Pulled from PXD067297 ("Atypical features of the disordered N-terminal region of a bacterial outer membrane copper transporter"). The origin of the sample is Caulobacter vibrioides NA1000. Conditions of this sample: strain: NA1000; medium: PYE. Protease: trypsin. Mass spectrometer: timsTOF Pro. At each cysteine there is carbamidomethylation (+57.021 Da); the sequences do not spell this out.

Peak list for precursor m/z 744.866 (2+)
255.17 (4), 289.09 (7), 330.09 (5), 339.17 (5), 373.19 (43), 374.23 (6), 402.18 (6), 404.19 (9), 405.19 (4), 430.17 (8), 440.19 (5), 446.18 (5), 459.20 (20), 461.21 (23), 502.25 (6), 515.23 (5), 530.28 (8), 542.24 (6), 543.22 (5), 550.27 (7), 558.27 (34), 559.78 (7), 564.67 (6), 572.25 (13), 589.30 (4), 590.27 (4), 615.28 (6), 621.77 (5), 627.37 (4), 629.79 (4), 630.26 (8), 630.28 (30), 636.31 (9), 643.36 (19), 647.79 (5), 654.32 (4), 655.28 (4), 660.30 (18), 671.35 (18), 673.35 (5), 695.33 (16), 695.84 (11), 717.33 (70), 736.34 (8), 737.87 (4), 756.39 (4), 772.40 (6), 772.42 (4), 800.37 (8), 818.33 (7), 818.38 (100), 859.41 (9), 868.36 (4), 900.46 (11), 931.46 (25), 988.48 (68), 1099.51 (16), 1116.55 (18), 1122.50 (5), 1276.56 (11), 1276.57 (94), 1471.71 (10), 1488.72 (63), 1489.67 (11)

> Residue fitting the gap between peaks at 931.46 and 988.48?
The difference is 57.02, which corresponds to glycine (G), residue mass 57.02.

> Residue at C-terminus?
It is histidine (H).

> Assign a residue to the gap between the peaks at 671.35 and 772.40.
Observed difference: 101.05. Matching residue: threonine (T). Residue mass: 101.05.

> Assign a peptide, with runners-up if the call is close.
VICQGITGAQGTFH
Conf.: 99%

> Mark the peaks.
mz,ion
289.09,int(CQ)
373.19,b3
402.18,int(ICQ)
404.19,y3
459.20,int(ICQG)
461.21,y4
530.28,a5
558.27,b5
572.25,y5-NH3
629.79,y12-H2O²⁺
630.28,y12-NH3²⁺
643.36,a6
654.32,b6-NH3
660.30,y6
671.35,b6
695.33,y13²⁺
717.33,y7
736.34,parent-NH3²⁺
772.40,b7
800.37,y8-H2O
818.38,y8
900.46,b9
931.46,y9
988.48,y10
1099.51,y11-NH3
1116.55,y11
1276.57,y12
1488.72,parent

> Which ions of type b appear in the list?
b3, b5, b6, b7 and b9.